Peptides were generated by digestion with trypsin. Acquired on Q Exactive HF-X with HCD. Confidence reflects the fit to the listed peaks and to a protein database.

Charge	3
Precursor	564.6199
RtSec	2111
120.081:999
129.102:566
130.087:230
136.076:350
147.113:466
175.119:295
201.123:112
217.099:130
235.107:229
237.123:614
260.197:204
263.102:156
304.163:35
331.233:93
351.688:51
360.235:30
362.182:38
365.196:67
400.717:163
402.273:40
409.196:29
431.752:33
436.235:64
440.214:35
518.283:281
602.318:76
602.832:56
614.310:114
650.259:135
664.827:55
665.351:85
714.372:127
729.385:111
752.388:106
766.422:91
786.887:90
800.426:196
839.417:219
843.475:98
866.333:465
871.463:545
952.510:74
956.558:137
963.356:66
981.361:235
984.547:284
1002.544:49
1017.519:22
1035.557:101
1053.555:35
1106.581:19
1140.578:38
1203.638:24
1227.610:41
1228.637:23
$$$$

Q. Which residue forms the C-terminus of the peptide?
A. Residue: lysine (K).

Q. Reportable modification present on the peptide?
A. No, none.

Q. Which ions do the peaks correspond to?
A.
y1	147.113
y6	665.351
y7	752.388
y8	839.417
y9	952.510
y10	1053.555
y11	1140.578
y12	1227.610
y12++	614.310
y14++	714.372
y1-H2O	129.102
y1-NH3	130.087
y10-H2O	1035.557
y10-H2O++	518.283
y15-H2O++	786.887
a2	237.123
imm(Y)	136.076

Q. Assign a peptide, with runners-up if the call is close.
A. TYSLSSTLSSSSSTRK
Assignment confidence: near certain, 99%

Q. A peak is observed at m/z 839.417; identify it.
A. m/z 839.417 is labelled y8, which refers to the last 8 residues (SSSSSTRK), charge 1+.

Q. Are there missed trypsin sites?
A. After R15; 1 in total.